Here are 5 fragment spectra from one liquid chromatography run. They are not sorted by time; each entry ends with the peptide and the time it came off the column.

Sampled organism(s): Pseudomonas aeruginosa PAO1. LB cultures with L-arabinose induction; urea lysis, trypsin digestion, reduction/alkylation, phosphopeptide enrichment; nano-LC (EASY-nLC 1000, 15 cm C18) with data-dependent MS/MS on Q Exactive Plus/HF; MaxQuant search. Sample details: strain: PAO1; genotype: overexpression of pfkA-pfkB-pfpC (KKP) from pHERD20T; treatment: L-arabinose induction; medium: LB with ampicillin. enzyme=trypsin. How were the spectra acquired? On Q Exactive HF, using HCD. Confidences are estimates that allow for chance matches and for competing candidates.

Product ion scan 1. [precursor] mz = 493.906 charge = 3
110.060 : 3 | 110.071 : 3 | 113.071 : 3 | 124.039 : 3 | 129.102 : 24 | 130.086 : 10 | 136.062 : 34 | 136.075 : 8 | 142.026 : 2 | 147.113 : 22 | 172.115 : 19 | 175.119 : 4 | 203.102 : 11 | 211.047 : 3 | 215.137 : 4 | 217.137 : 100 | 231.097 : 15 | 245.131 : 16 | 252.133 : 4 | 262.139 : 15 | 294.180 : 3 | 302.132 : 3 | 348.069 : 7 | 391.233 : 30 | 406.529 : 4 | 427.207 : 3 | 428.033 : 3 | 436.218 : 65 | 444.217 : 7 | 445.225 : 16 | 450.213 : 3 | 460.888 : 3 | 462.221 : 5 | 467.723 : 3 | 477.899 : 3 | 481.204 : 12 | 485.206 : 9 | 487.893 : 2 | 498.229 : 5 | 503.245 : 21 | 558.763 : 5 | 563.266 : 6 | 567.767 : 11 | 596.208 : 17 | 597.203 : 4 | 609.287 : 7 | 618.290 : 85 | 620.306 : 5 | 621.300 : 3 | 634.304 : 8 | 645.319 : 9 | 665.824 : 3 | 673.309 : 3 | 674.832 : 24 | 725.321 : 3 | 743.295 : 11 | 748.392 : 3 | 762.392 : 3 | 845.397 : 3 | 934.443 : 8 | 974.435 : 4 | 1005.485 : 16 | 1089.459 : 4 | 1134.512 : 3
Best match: MITEAGDKATAEDK
Estimated confidence: 0.99
Marked peaks: 129.102 -> y1-H2O, 130.086 -> y1-NH3, 147.113 -> y1, 203.102 -> internal TE-CO, 215.137 -> internal IT, 217.137 -> a2, 231.097 -> internal TE, 245.131 -> b2, 262.139 -> y2, 302.132 -> internal TEA, 450.213 -> b9-H2O^2, 462.221 -> y4, 467.723 -> y9^2, 503.245 -> y10^2, 558.763 -> y11-H2O^2, 563.266 -> y5, 567.767 -> y11^2, 609.287 -> y12-H2O^2, 618.290 -> y12^2, 634.304 -> y6, 665.824 -> y13-H2O^2, 674.832 -> y13^2, 762.392 -> y7, 934.443 -> y9, 1005.485 -> y10
Recorded at 17.9 min

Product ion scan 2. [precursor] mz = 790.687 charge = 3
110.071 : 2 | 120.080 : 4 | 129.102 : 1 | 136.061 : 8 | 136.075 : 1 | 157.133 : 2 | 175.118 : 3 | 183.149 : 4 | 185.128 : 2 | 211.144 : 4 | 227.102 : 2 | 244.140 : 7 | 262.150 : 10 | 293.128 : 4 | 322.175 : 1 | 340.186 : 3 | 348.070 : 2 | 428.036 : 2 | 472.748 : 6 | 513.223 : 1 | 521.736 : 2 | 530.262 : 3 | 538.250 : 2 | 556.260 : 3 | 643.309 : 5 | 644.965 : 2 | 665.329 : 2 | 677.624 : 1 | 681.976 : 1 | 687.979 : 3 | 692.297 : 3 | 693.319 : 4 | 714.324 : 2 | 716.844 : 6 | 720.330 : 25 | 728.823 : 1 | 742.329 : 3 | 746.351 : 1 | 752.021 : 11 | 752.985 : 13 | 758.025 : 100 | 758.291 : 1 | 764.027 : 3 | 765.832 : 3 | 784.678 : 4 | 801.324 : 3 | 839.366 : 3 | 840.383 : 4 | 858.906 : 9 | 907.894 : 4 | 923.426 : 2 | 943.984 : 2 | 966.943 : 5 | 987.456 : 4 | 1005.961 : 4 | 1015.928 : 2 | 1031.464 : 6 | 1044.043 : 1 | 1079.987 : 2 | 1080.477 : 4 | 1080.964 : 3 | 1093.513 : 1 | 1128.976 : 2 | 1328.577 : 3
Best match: LPESEHFFPEDQITDRS(ph)SR
Estimated confidence: 0.95
Marked peaks: 110.071 -> immonium H, 120.080 -> immonium F, 175.118 -> y1, 183.149 -> a2, 211.144 -> b2, 227.102 -> internal PE, 244.140 -> y2-H2O, 262.150 -> y2, 293.128 -> y4^2, 322.175 -> b3-H2O, 340.186 -> b3, 472.748 -> y8-H3PO4^2, 513.223 -> y8-NH3^2, 521.736 -> y8^2, 530.262 -> y9-H3PO4^2, 538.250 -> b5-H2O, 556.260 -> b5, 643.309 -> y11-H3PO4^2, 665.329 -> a6, 677.624 -> y16^3, 692.297 -> y11^2, 693.319 -> b6, 716.844 -> y12-H3PO4^2, 728.823 -> b12^2, 752.985 -> y18^3, 758.025 -> precursor-H3PO4^3, 765.832 -> y12^2, 784.678 -> precursor-H2O^3, 801.324 -> y6, 839.366 -> y13^2, 840.383 -> b7, 858.906 -> y14-H3PO4^2, 907.894 -> y14^2, 923.426 -> y15-H3PO4^2, 966.943 -> y16-H3PO4^2, 987.456 -> b8, 1005.961 -> b17-H3PO4^2, 1015.928 -> y16^2, 1031.464 -> y17-H3PO4^2, 1079.987 -> y18-H3PO4^2, 1128.976 -> y18^2, 1328.577 -> b11
Recorded at 63.1 min

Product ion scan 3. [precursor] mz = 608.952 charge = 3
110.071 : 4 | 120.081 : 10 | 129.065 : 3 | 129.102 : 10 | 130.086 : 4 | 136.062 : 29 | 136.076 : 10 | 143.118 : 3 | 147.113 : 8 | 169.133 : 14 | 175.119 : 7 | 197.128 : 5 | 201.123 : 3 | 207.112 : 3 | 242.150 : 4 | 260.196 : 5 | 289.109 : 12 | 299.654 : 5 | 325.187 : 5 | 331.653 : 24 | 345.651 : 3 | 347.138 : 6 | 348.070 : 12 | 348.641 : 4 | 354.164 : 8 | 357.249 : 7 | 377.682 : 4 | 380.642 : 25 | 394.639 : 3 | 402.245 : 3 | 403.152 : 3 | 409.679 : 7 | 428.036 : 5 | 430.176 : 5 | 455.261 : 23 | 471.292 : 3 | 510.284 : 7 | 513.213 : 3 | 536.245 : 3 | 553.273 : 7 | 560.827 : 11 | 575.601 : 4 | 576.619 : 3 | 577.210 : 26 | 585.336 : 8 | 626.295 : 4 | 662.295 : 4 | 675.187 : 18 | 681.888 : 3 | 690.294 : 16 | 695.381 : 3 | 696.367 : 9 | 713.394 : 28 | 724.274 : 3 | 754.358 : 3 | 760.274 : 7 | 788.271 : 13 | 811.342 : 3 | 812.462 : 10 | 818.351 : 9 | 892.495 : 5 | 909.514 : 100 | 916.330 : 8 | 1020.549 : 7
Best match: M(ox)AQT(ph)M(ox)IQPVQNNPLK
Estimated confidence: 0.99
Marked peaks: 129.102 -> y1-H2O, 130.086 -> y1-NH3, 147.113 -> y1, 169.133 -> internal PV-CO, 197.128 -> internal PV, 242.150 -> internal IQ, 260.196 -> y2, 325.187 -> internal QPV, 347.138 -> b3, 357.249 -> y3, 430.176 -> b4-H3PO4, 455.261 -> y8^2, 471.292 -> y4, 553.273 -> internal PVQNN, 577.210 -> b5-H3PO4, 585.336 -> y5, 675.187 -> b5, 690.294 -> b6-H3PO4, 696.367 -> y6-NH3, 713.394 -> y6, 724.274 -> b6-CH4SO, 760.274 -> a6, 788.271 -> b6, 812.462 -> y7, 818.351 -> b7-H3PO4, 892.495 -> y8-NH3, 909.514 -> y8, 916.330 -> b7, 1020.549 -> y9-NH3
Recorded at 52.0 min

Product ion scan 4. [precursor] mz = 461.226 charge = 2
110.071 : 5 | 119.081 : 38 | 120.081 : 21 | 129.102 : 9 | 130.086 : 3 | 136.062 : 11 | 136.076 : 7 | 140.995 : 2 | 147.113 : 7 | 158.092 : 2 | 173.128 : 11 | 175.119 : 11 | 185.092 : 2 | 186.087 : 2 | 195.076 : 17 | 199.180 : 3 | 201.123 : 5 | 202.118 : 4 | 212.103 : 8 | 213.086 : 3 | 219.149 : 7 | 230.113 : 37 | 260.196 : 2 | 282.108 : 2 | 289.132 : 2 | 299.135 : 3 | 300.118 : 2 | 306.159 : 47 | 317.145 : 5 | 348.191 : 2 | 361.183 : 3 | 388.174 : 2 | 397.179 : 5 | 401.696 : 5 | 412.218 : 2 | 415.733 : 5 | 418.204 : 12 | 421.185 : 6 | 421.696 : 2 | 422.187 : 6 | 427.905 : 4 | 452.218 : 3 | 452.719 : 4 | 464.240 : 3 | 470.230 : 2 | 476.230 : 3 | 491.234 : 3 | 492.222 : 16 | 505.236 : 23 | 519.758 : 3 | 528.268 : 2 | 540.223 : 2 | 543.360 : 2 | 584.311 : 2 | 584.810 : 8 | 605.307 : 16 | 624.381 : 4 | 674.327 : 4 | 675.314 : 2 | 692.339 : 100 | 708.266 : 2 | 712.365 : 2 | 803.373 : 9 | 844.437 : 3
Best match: TQSLADMR
Estimated confidence: 0.99
Marked peaks: 158.092 -> y1-NH3, 173.128 -> internal SL-CO, 175.119 -> y1, 201.123 -> internal SL, 202.118 -> a2, 212.103 -> b2-H2O, 213.086 -> b2-NH3, 230.113 -> b2, 289.132 -> y2-NH3, 299.135 -> b3-H2O, 300.118 -> b3-NH3, 306.159 -> y2, 317.145 -> b3, 401.696 -> y7-H2O^2, 412.218 -> b4-H2O, 421.185 -> y3, 452.218 -> precursor-H2O^2, 492.222 -> y4, 605.307 -> y5, 674.327 -> y6-H2O, 675.314 -> y6-NH3, 692.339 -> y6, 803.373 -> y7-NH3
Recorded at 27.0 min

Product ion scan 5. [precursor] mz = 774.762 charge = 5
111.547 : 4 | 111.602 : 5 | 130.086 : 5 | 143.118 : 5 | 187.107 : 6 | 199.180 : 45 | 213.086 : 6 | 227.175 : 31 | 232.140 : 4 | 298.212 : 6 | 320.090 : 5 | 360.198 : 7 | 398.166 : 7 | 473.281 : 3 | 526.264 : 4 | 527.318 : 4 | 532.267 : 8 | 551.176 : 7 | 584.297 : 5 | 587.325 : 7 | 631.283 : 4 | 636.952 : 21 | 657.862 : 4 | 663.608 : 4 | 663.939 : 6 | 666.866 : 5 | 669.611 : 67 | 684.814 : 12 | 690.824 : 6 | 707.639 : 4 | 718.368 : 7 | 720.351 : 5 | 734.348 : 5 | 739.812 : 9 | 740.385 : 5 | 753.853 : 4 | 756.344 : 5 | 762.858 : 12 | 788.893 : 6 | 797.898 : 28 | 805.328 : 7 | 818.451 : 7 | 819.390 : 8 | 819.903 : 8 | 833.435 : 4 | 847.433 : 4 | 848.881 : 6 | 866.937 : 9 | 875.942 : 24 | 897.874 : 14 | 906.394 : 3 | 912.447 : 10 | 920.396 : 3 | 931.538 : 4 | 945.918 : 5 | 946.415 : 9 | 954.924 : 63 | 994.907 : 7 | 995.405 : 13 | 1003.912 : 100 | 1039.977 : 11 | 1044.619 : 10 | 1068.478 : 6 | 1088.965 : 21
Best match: LLATQPHGLISGSGM(ox)DVGLPDGQMGNS(ph)EVGHMNLGAGR
Estimated confidence: 0.99
Marked peaks: 199.180 -> a2, 213.086 -> internal PD, 227.175 -> b2, 232.140 -> y2, 298.212 -> b3, 320.090 -> internal GM(ox)D, 360.198 -> y4, 398.166 -> internal PDGQ, 473.281 -> y5, 527.318 -> b5, 587.325 -> y6, 657.862 -> b14-H2O^2, 666.866 -> b14^2, 669.611 -> y19^3, 690.824 -> y14-H3PO4^2, 718.368 -> y7, 739.812 -> y14^2, 740.385 -> b15^2, 756.344 -> y15-H3PO4^2, 788.893 -> b16-H2O^2, 797.898 -> b16^2, 805.328 -> y15^2, 818.451 -> b8, 847.433 -> b17^2, 848.881 -> y17-H3PO4^2, 866.937 -> b18-H2O^2, 875.942 -> b18^2, 897.874 -> y17^2, 906.394 -> y18-H3PO4^2, 912.447 -> y9, 931.538 -> b9, 954.924 -> y19-H3PO4^2, 994.907 -> y19-H2O^2, 995.405 -> y19-NH3^2, 1003.912 -> y19^2, 1039.977 -> y21-H3PO4^2, 1044.619 -> b10, 1088.965 -> y21^2
Recorded at 79.7 min